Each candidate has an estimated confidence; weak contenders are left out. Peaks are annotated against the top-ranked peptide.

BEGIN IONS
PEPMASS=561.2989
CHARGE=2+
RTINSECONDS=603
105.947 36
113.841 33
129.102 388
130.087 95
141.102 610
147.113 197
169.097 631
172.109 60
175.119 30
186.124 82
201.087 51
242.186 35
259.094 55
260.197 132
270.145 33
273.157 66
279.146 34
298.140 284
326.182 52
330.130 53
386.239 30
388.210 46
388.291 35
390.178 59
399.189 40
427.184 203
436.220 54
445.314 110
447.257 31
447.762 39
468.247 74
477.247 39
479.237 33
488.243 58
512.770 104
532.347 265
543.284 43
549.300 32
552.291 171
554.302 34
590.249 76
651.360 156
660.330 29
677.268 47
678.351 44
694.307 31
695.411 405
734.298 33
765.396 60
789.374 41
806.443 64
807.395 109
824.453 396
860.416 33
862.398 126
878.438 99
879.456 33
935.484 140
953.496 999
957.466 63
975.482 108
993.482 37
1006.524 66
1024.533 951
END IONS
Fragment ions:
  147.113 y1 +K
  260.197 y2 +L
  388.291 y3 +K
  445.314 y4 +G
  532.347 y5 +S
  695.411 y6 +Y
  824.453 y7 +E
  953.496 y8 +E
  477.247 y8²⁺
  1024.533 y9 +A
  512.770 y9²⁺
  169.097 b2 +PA
  298.140 b3 +E
  427.184 b4 +E
  590.249 b5 +Y
  734.298 b7 +SG
  862.398 b8 +K
  975.482 b9 +L
  488.243 b9²⁺
  129.102 y1-H2O
  130.087 y1-NH3
  242.186 y2-H2O
  806.443 y7-H2O
  935.484 y8-H2O
  468.247 y8-H2O²⁺
  1006.524 y9-H2O
  957.466 b9-H2O
  479.237 b9-H2O²⁺
  141.102 a2
  270.145 a3
  399.189 a4
  552.291 precursor-H2O²⁺
  186.124 internal GK
  201.087 internal AE
  259.094 internal EE
  273.157 internal SGK
  330.130 internal AEE
  386.239 internal SGKL
  436.220 internal YSGK
Possible identities:
- PAEEYSGKLK	99%
Molecular formula: C50H80N12O17 | Precursor mass error: +6.1 ppm | Matched intensity: 86% | Backbone bonds with an ion: 9 of 9 | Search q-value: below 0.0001 | Source protein: Protein G-related albumin-binding (GA) module domain-containing protein (MMP0234, Q6M0N6) | Species: Methanococcus maripaludis | Measured neutral mass: 1120.583 Da | Order not fixed by the main ion series: none

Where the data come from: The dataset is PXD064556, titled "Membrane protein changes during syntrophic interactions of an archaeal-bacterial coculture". Species in the dataset: Nitratidesulfovibrio vulgaris str. Hildenborough and Methanococcus maripaludis S2. Recorded for this sample: treatment: monoculture; material: whole cells; medium: CCMA medium, anaerobic, 37 °C; time: stationary phase. Proteins were proteolysed with trypsin. Fragmentation: HCD; instrument: Orbitrap Exploris 480.